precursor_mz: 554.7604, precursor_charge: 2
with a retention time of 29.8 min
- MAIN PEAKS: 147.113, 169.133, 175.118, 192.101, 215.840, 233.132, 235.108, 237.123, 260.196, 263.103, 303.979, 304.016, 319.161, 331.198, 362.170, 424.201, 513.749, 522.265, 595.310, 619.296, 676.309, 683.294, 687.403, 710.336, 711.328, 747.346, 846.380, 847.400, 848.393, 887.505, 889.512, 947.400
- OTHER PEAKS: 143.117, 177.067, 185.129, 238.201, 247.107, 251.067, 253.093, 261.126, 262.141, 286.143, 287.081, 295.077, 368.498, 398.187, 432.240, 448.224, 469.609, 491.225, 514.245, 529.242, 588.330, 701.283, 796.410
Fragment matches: y1 147.113, y3 331.198, y4 491.225, y7 676.309, y8 747.346, b2 263.103, b3 362.170, b6-H2O 529.242, a2 235.108
Best match: DFVAGGAC[+57.0215]PSK (confidence 0.99)
PTMs: carbamidomethylation on C8
Formula: C47H73N13O16S
Explained intensity: 37%
Organism: Bos taurus
Observed mass: 1107.506 Da
Residues the ladder does not order: D1-F2, G5-A7, P9-S10

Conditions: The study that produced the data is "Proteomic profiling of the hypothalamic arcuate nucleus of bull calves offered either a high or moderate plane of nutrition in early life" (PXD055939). The sample material stems from Bos taurus. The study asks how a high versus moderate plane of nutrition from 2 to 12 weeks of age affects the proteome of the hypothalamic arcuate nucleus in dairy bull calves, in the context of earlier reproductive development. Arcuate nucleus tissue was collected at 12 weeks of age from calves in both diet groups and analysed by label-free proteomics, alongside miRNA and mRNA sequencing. Sample details: material: hypothalamic arcuate nucleus. Proteins were subjected to digestion with trypsin. Acquired on Q Exactive HF with HCD.